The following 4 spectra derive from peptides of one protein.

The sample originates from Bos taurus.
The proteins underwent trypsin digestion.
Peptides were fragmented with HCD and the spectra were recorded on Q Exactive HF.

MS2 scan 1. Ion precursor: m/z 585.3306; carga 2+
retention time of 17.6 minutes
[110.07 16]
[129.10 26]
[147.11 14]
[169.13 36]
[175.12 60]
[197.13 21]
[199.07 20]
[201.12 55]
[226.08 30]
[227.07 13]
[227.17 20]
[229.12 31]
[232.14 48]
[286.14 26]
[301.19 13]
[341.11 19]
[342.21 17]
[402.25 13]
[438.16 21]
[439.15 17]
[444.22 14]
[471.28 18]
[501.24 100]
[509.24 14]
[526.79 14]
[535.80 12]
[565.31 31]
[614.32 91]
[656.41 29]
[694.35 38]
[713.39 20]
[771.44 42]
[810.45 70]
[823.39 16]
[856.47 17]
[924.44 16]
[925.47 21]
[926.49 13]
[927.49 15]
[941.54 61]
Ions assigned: {"941.54": "y(10)", "201.12": "a(2)", "771.44": "y(8)", "229.12": "b(2)", "656.41": "y(7)", "286.14": "b(3)", "129.10": "y(1)-H2O", "471.28": "y(10)++", "147.11": "y(1)", "526.79": "y(11)-H2O++", "301.19": "y(3)", "926.49": "b(10)", "535.80": "y(11)++"}
Best match: VEGLDGGLKGPK
How sure: 99%
Likely also present: ENDPVLGPDGR (2+), giving y(1) 175.12, y(2) 232.14, y(4) 444.22, y(5) 501.24, y(6) 614.32, y(7) 713.39, y(8) 810.45, y(9) 925.47

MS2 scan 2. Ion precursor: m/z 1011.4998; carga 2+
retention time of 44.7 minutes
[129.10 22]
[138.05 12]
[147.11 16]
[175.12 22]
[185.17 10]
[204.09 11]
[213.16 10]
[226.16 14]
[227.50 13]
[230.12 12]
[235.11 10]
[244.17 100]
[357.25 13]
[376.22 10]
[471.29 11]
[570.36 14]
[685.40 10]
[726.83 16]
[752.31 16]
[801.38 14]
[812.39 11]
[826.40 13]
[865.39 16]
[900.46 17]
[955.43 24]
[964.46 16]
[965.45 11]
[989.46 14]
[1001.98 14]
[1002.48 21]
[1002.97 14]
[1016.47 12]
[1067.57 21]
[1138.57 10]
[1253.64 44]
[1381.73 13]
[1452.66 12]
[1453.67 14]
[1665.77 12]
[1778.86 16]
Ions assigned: {"244.17": "y(2)", "1253.64": "y(12)", "955.43": "b(9)", "129.10": "y(1)-H2O", "1067.57": "y(10)", "1002.48": "p-H2O++", "1778.86": "b(17)", "147.11": "y(1)", "726.83": "b(14)++", "1453.67": "b(14) iso1", "226.16": "y(2)-H2O", "1002.97": "p-NH3++", "570.36": "y(5)", "357.25": "y(3)", "1381.73": "y(13)", "826.40": "b(8)", "1665.77": "b(16)", "1452.66": "b(14)", "471.29": "y(4)", "235.11": "b(2)", "685.40": "y(6)"}
Best match: FSMAGFKGEGPEVDVNLPK
How sure: 99%

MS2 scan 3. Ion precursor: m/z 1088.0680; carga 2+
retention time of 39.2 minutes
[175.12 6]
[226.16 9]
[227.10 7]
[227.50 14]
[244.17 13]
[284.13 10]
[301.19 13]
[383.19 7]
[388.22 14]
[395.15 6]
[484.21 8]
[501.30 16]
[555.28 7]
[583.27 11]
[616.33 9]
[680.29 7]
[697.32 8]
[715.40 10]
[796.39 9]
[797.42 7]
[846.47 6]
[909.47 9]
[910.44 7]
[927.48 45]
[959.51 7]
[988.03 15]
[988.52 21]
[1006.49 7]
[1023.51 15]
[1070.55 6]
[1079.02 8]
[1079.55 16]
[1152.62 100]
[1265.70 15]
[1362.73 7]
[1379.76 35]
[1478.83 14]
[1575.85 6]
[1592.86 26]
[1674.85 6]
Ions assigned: {"1152.62": "y(11)", "927.48": "y(9)", "1379.76": "y(13)", "1592.86": "y(15)", "501.30": "y(5)", "1079.55": "p-NH3++", "1265.70": "y(12)", "988.03": "y(19)++", "1023.51": "b(10)", "388.22": "y(4)", "1478.83": "y(14)", "244.17": "y(2)", "301.19": "y(3)", "583.27": "b(6)", "715.40": "y(7)", "284.13": "internal-EGP", "616.33": "y(6)", "796.39": "b(8)", "226.16": "y(2)-H2O", "909.47": "y(9)-H2O", "697.32": "b(7)", "484.21": "b(5)", "555.28": "a(6)", "680.29": "b(7)-NH3", "910.44": "b(9)", "383.19": "internal-GPEV", "227.10": "internal-PE", "1362.73": "y(13)-NH3", "1006.49": "b(10)-NH3", "959.51": "y(18)++", "846.47": "y(16)++", "1674.85": "b(16)", "1575.85": "y(15)-NH3"}
Best match: AEGPEVNVNLPKPDVDISGPK
How sure: 99%

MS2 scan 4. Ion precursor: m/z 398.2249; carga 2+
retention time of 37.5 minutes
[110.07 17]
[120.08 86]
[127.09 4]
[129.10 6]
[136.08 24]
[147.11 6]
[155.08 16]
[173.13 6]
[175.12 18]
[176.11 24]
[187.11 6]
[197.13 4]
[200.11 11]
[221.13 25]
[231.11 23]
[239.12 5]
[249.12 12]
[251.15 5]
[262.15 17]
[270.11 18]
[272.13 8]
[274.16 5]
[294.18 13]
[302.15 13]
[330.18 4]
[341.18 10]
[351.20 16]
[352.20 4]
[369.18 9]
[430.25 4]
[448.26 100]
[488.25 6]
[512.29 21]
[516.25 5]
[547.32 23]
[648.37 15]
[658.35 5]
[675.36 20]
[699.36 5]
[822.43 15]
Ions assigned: {"448.26": "y(4)", "120.08": "imm. F", "221.13": "a(2)", "547.32": "y(5)", "231.11": "b(2)-H2O", "155.08": "internal-PG", "351.20": "y(3)", "648.37": "y(6)", "302.15": "internal-PGF", "294.18": "y(2)", "249.12": "b(2)", "147.11": "y(1)", "129.10": "y(1)-H2O", "127.09": "internal-PG-CO", "197.13": "internal-VP", "330.18": "b(3)-H2O"}
Best match: FTVPGFK
How sure: 99%

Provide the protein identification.
AHNAK nucleoprotein (AHNAK, A0A3Q1NE82).